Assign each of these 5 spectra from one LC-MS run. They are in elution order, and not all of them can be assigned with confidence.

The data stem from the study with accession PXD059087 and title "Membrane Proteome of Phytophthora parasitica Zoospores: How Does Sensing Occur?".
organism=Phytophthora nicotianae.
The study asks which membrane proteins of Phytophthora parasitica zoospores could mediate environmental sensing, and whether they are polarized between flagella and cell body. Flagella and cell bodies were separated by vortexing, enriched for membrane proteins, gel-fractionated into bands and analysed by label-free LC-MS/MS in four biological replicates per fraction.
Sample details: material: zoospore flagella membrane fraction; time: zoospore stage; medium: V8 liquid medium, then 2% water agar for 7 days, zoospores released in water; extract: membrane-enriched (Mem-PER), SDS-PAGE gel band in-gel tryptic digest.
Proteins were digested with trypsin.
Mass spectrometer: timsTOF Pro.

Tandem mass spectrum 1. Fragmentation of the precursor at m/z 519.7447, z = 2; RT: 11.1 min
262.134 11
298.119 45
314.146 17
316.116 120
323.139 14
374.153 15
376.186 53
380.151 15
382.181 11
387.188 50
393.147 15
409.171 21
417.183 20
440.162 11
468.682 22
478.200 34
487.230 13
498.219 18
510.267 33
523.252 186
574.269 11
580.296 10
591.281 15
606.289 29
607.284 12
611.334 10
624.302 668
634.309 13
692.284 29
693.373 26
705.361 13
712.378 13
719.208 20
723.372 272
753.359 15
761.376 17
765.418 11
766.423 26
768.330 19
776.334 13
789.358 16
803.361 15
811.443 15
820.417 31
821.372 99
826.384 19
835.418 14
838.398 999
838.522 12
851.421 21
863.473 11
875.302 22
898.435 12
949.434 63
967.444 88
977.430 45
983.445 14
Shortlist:
* AEDVTFNDK (prob. 0.99)
Formula: C44H67N11O18; Share of listed intensity explained: 77%; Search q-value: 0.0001; Precursor neutral mass: 1037.475 Da
Labelled peaks: {"376.19": "y3", "523.25": "y4", "262.13": "y4++", "624.30": "y5", "723.37": "y6", "838.40": "y7", "967.44": "y8", "316.12": "b3", "606.29": "y5-H2O", "705.36": "y6-H2O", "821.37": "y7-NH3", "949.43": "y8-H2O", "498.22": "b5-H2O", "478.20": "internal TFND"}

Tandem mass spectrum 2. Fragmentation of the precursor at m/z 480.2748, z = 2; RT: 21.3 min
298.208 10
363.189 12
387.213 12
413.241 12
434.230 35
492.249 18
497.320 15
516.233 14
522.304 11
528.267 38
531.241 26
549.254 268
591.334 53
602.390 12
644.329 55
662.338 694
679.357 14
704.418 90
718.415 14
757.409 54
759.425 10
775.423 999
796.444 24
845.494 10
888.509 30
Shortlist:
* ALLLDADTK (prob. 0.99)
Formula: C42H74N10O15; Share of listed intensity explained: 86%; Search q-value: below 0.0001; Precursor neutral mass: 958.535 Da
Labelled peaks: {"363.19": "y3", "434.23": "y4", "549.25": "y5", "662.34": "y6", "775.42": "y7", "888.51": "y8", "531.24": "y5-H2O", "644.33": "y6-H2O", "757.41": "y7-H2O", "413.24": "internal LLDA"}

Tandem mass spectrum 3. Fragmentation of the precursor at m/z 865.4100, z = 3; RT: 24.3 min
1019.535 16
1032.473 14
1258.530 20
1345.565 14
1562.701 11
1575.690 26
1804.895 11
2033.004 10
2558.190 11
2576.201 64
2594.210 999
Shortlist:
* LGDM(+15.99)EDIKNPESTEDEESIVTVK (prob. 0.60)
Precursor neutral mass: 2593.208 Da
Labelled peaks: {"1019.54": "y9", "1804.90": "y16", "2033.00": "y18", "1032.47": "b9", "1575.69": "b14", "2594.21": "prec"}

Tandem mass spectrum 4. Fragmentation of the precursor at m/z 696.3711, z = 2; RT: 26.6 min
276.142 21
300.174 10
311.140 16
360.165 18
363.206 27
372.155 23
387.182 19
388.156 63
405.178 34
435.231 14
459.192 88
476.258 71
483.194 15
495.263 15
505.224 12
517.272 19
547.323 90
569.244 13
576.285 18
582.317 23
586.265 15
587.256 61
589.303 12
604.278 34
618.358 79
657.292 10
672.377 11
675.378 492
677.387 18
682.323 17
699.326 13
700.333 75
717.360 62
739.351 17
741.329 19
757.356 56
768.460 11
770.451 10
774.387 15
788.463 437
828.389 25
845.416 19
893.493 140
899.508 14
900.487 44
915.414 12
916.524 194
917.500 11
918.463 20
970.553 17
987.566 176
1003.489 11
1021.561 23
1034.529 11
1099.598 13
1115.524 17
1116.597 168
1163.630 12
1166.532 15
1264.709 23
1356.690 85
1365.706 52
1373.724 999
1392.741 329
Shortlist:
* QFEAQLGAAITSR (prob. 0.99)
Formula: C60H98N18O20; Share of listed intensity explained: 49%; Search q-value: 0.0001; Protein: Hsp70-like protein (L914_04541, W2LM39); Protein positions: 297-309; Precursor neutral mass: 1390.728 Da
Labelled peaks: {"547.32": "y5", "618.36": "y6", "675.38": "y7", "788.46": "y8", "916.52": "y9", "987.57": "y10", "1116.60": "y11", "405.18": "b3", "604.28": "b5", "717.36": "b6", "774.39": "b7", "845.42": "b8", "770.45": "y8-H2O", "899.51": "y9-NH3", "388.16": "b3-NH3", "459.19": "b4-NH3", "586.27": "b5-H2O", "587.26": "b5-NH3", "700.33": "b6-NH3", "757.36": "b7-NH3", "828.39": "b8-NH3"}

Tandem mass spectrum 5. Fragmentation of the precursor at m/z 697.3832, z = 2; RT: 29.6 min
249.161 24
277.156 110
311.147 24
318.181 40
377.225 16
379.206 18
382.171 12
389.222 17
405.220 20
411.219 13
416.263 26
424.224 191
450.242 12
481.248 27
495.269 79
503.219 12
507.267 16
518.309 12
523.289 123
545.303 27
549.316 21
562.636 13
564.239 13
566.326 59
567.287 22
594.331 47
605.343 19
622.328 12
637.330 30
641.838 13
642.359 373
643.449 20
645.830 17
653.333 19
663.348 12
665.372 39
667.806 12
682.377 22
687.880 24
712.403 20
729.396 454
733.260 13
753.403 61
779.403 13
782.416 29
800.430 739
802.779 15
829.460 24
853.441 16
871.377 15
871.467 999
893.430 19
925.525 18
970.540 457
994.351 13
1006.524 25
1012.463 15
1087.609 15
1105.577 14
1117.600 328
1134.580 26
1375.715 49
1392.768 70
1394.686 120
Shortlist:
* LYFVAASPEQIR (prob. 0.99)
Formula: C65H100N16O18; Share of listed intensity explained: 78%; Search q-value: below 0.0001; Precursor neutral mass: 1392.752 Da
Labelled peaks: {"416.26": "y3", "545.30": "y4", "642.36": "y5", "729.40": "y6", "800.43": "y7", "871.47": "y8", "970.54": "y9", "1117.60": "y10", "277.16": "b2", "424.22": "b3", "523.29": "b4", "594.33": "b5", "665.37": "b6", "782.42": "y7-H2O", "249.16": "a2", "318.18": "internal FVA", "389.22": "internal FVAA", "481.25": "internal YFVA"}